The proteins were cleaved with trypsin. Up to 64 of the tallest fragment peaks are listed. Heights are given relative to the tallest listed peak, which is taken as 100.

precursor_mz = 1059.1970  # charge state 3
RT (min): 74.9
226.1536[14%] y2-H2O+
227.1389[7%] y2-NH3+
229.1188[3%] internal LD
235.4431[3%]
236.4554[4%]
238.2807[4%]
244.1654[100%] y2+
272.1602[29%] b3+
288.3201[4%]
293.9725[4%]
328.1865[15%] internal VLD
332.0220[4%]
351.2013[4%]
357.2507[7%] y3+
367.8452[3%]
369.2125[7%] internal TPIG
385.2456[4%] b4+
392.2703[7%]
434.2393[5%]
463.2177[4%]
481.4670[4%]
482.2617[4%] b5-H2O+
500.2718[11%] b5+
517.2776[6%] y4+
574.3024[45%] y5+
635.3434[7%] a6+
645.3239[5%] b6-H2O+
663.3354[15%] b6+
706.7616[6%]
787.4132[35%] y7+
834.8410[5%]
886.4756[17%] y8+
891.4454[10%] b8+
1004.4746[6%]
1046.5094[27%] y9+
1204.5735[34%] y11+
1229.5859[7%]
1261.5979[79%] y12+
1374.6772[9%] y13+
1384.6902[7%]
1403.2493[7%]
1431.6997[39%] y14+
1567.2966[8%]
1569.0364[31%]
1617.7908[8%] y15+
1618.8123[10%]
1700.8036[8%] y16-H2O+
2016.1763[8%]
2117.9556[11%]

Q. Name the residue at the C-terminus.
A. Lysine [K].

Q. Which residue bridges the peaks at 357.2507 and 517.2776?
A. They sit 160.0269 apart, and that matches cysteine (C) with carbamidomethylation (residue mass 160.0306).

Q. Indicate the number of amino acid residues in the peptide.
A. It has 30 residues.

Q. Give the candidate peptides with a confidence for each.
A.
1) TAVLDYVEPTPIGTTWGLGGTC(cam)VNVGC(cam)IPK - near certain

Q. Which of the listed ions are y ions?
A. y2, y3, y4, y5, y7, y8, y9, y11, y12, y13, y14 and y15.

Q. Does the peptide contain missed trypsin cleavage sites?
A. Zero missed sites.

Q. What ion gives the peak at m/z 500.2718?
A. At m/z 500.2718: b5+, corresponding to the first 5 residues (TAVLD), charge 1+.

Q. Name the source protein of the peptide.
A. thioredoxin-disulfide reductase (NADPH) (A0A3Q0KFL1), residues 167 to 196; the same sequence is also encoded elsewhere (other genes: 3).